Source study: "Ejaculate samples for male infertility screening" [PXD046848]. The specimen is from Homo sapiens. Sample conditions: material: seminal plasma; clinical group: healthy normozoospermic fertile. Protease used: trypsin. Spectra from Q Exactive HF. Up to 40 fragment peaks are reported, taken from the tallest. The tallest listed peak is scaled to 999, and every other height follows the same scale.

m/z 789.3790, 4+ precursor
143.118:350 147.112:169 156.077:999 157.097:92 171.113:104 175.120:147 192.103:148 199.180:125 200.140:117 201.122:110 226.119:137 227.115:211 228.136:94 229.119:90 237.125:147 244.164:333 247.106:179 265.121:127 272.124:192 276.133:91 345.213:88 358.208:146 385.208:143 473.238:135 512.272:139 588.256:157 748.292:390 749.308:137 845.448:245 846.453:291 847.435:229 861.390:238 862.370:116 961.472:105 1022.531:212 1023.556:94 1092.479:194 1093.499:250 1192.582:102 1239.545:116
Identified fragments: 147.112 [y1 +K], 244.164 [y2 +P], 358.208 [y3 +N], 473.238 [y4 +D], 237.125 [y4^2], 588.256 [y5 +D], 748.292 [y6 +C(cam)], 861.390 [y7 +L], 265.121 [b2 +TY], 247.106 [b2-H2O], 1022.531 [b18-H2O^2], 276.133 [internal-GAF], 385.208 [internal-SSIP]
Top hit: TYLISSIPLQGAFN(deam)YKYTAC(cam)LC(cam)DDNPK at M+1 (55%) / TYLISSIPLQGAFNYKYTAC(cam)LC(cam)DDNPK at M+2 (20%) / TYLISSIPLQ(deam)GAFNYKYTAC(cam)LC(cam)DDNPK at M+1 (15%)
Protein: Prolactin-inducible protein (PIP, P12273) | Residues: 70-96